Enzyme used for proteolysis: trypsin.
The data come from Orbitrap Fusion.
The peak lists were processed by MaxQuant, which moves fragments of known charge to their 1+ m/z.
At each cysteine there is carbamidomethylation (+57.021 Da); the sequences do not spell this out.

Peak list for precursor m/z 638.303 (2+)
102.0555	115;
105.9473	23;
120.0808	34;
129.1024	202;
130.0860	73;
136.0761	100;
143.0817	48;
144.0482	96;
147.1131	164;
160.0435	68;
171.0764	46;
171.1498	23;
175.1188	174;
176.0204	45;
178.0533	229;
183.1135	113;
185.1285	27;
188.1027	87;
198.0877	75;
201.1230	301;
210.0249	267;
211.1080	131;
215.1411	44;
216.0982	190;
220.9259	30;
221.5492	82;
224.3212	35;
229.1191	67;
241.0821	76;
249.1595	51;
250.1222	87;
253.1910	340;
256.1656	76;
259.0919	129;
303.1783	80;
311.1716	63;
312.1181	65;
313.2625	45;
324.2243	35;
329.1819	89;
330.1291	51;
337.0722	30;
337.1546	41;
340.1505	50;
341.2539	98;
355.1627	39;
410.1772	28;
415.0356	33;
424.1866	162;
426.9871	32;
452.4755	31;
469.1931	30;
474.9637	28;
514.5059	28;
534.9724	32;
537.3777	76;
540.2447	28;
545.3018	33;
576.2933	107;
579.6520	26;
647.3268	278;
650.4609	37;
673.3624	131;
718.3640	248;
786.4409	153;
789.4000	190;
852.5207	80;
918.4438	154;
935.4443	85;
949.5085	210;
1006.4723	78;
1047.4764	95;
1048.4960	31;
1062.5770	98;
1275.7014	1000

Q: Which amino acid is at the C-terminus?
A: Arginine (R)

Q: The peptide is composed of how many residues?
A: 12 amino acid residues.

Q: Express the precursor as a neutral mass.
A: 1274.591 Da [(m/z − 1.00728) × 2].

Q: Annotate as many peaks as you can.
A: {"y1 +R": 175.1188, "y3 +GA": 303.1783, "y5 +CL": 576.2933, "y6 +A": 647.3268, "y7 +A": 718.3640, "y8 +A": 789.4000, "y9 +E": 918.4438, "y10 +E": 1047.4764, "b2 +EV": 229.1191, "b2-H2O": 211.1080, "b3-H2O": 340.1505, "b4-H2O": 469.1931, "a1": 102.0555, "a2": 201.1230, "internal EEA-H2O": 312.1181, "internal EEA": 330.1291}

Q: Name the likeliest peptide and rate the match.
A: EVEEAAACLGAR 99%